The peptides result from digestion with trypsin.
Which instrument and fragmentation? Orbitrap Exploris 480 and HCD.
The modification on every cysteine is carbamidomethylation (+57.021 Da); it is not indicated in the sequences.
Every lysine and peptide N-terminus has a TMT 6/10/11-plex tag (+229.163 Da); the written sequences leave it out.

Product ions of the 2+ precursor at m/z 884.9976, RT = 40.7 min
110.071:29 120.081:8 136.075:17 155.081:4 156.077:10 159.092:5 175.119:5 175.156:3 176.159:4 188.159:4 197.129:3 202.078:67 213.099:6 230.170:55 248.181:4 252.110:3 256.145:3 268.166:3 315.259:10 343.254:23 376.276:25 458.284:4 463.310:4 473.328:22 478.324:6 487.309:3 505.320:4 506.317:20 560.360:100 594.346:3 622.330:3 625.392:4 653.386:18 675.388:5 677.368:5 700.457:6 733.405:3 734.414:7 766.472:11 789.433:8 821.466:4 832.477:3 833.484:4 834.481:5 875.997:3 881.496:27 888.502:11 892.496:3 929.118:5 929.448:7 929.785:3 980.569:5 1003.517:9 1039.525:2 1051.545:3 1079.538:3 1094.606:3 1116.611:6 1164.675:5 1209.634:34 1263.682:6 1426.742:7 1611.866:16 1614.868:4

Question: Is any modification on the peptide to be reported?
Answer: Yes, list deamidation on N8.

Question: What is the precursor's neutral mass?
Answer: 1767.981 Da, from (m/z − 1.00728) × 2.

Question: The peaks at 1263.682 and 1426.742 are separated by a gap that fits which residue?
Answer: The two peaks differ by 163.060; this matches tyrosine (Y), residue mass 163.063.

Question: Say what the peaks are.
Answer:
120.081 → imm. F
136.075 → imm. Y
230.170 → whole tag
315.259 → a1
343.254 → b1
376.276 → y1
463.310 → y2
478.324 → a2
506.317 → b2
560.360 → y3
625.392 → a3
653.386 → b3
675.388 → y4
766.472 → b4
789.433 → y5
875.997 → prec-H2O++
881.496 → b5
888.502 → y6
980.569 → b6
1003.517 → y7
1094.606 → b7
1116.611 → y8
1209.634 → b8
1263.682 → y9
1426.742 → y10

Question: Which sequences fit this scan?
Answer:
1. LYFLDVNN[+0.9840]PSK [0.99]

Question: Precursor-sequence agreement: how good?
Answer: The m/z calculates to 884.9979, so the error is -0.4 ppm.